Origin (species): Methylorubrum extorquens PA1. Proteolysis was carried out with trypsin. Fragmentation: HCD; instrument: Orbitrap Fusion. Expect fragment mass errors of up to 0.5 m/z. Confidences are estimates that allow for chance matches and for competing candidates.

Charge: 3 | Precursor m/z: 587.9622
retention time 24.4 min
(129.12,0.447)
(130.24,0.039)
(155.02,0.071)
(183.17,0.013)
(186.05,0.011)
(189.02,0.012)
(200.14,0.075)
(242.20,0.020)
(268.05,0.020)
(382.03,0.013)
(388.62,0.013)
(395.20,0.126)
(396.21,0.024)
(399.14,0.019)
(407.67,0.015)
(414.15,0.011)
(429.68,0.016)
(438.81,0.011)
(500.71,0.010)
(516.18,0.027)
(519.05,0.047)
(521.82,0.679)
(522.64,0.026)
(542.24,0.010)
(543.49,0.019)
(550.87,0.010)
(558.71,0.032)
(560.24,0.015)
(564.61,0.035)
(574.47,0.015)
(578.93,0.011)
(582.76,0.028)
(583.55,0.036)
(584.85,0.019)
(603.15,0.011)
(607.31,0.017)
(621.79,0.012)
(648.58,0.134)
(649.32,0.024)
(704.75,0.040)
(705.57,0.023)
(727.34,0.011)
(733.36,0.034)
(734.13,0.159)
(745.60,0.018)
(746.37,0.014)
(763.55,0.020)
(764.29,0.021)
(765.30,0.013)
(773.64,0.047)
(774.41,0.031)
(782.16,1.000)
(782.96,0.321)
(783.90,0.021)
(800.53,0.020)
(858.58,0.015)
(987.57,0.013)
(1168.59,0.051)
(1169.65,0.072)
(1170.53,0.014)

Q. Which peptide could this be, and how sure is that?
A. AKPGIMQGTDRPDYGR
ID confidence: 99%
Close rivals: none found

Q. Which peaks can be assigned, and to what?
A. y3+ = 395.20, y6+ = 763.55, y9++ = 519.05, y10++ = 582.76, y11++ = 648.58, y12++ = 704.75, y13++ = 733.36, y14++ = 782.16, y14+++ = 521.82, y15+++ = 564.61, b2+ = 200.14, y3+ M+1 = 396.21

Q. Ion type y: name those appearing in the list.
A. y3, y6, y9, y10, y11, y12, y13, y14 and y15.

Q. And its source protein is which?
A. K(+)-insensitive pyrophosphate-energized proton pump (hppA, A0AAX3WB04), residues 564 to 579.